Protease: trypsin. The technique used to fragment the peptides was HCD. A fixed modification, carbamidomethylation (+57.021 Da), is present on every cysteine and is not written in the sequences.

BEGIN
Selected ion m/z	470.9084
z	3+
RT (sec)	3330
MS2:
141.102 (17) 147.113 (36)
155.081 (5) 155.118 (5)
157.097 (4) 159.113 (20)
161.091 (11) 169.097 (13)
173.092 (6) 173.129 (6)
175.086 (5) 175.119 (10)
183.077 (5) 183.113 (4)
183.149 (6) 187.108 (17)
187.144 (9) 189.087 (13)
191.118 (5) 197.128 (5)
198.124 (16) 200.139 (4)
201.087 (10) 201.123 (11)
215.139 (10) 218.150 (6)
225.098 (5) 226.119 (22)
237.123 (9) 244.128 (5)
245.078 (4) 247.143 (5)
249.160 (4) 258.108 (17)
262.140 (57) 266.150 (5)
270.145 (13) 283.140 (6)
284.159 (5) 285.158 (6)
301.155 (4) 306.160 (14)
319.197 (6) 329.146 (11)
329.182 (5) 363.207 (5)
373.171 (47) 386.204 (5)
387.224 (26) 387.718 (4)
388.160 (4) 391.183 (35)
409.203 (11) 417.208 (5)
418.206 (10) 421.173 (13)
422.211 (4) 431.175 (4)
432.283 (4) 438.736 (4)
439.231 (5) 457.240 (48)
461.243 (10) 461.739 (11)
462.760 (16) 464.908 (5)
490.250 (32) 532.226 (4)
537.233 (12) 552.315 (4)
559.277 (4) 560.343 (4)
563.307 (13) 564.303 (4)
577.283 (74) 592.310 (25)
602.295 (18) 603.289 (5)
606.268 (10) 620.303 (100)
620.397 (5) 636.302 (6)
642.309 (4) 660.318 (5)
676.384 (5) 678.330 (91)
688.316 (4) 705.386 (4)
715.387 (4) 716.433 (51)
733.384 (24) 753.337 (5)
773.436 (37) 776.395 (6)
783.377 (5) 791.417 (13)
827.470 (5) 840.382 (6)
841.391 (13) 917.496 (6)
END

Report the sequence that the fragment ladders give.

Neutral precursor mass: 1409.703 Da, from m/z 470.9084 at charge 3+.

y ions read from the C-terminal end; the starting point is water plus a proton (19.018):
y1 147.113: +128.095 = K
y2 262.140: +115.027 = D
y3 391.183: +129.043 = E
y4 490.250: +99.067 = V
y5 577.283: +87.033 = S
y6 678.330: +101.047 = T
y7 791.417: +113.087 = L/I
The gap from the last y ion to the whole peptide (MH+) is 619.29, which corresponds to a gap, not read here

b ladder (N-terminus first), start = proton (1.007):
b2 200.139: +199.132 = tentatively A + K, order unknown
b3 329.182: +129.043 = E
b4 386.204: +57.022 = G
b5 457.240: +71.036 = A
b6 620.303: +163.063 = Y
b7 733.384: +113.081 = L/I

Together the steps give (199.132 Da)EGAYLTSVEDK, with each open stretch written as its mass. Each L may be isoleucine.

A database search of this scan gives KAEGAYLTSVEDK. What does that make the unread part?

199.132 Da is KA, whose residues add up to 199.132.
Whole peptide: calculated 1409.704 Da, measured 1409.703.

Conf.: near certain
Peak identities: 620.303 [b6] | 678.330 [y6] | 577.283 [y5] | 262.140 [y2] | 457.240 [b5] | 373.171 [y3-H2O] | 147.113 [y1] | 391.183 [y3] | 490.250 [y4] | 592.310 [a6] | 733.384 [b7] | 159.113 [int. SV-CO] | 602.295 [b6-H2O] | 187.108 [int. SV] | 258.108 [int. AEG] | 421.173 [int. EGAY] | 791.417 [y7] | 169.097 [int. SV-H2O] | 189.087 [int. TS] | 329.146 [int. AEGA] | 161.091 [int. TS-CO] | 201.087 [int. AE] | 215.139 [int. LT] | 187.144 [int. LT-CO] | 173.092 [int. AE-CO] | 439.231 [b5-H2O] | 183.077 [int. AE-H2O] | 386.204 [b4] | 197.128 [int. LT-H2O] | 329.182 [b3] | 244.128 [y2-H2O] | 660.318 [y6-H2O] | 464.908 [precursor-H2O+++] | 559.277 [y5-H2O] | 200.139 [b2] | 245.078 [int. ED] | 431.175 [int. SVED] | 183.113 [b2-NH3]